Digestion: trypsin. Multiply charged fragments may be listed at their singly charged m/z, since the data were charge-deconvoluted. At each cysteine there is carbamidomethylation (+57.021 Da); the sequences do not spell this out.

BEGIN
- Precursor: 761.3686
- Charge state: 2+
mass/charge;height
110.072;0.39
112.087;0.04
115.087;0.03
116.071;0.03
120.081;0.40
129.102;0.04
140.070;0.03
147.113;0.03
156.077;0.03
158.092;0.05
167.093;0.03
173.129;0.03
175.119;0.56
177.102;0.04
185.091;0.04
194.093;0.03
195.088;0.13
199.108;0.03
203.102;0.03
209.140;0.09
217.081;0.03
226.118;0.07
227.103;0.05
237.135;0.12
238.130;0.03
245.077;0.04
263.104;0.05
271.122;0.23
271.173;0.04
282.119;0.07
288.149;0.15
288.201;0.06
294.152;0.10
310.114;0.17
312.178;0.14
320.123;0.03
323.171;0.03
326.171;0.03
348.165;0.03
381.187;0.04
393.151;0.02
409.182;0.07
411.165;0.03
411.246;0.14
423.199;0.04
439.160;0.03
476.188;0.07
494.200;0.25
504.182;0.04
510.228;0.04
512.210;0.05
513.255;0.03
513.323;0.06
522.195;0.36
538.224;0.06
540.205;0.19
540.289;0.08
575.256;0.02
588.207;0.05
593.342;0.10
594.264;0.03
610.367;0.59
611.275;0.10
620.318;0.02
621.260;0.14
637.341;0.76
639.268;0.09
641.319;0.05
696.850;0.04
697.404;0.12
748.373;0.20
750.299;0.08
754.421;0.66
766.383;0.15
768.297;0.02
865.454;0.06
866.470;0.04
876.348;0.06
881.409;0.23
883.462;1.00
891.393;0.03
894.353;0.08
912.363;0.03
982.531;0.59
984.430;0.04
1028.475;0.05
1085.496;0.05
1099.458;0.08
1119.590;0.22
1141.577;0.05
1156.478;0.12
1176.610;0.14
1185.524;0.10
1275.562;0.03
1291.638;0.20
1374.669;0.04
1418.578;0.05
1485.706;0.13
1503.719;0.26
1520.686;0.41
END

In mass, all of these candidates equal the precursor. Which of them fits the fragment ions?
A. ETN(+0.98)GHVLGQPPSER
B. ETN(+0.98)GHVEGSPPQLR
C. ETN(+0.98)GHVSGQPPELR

B, ETN(+0.98)GHVEGSPPQLR. Matched b and y ion counts: 9 for A, 14 for B and 10 for C.

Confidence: 0.99
What each peak is:
175.12,y1
288.20,y2
610.37,y5
697.40,y6
754.42,y7
883.46,y8
982.53,y9
1119.59,y10
1176.61,y11
1291.64,y12
696.85,y13^2
540.21,b5
639.27,b6
912.36,b9
158.09,y1-NH3
271.17,y2-NH3
593.34,y5-NH3
865.45,y8-H2O
1374.67,y13-H2O
522.20,b5-H2O
621.26,b6-H2O
750.30,b7-H2O
894.35,b9-H2O
203.10,a2
512.21,a5
611.28,a6
167.09,GH-CO internal
185.09,SP internal
195.09,GH internal
209.14,HV-CO internal
217.08,TN(+0.98) internal
226.12,PQ internal
237.14,HV internal
310.11,N(+0.98)GH internal
323.17,PPQ internal
409.18,N(+0.98)GHV internal
411.17,TN(+0.98)GH internal
423.20,GHVE internal
110.07,imm H
112.09,imm R-NH3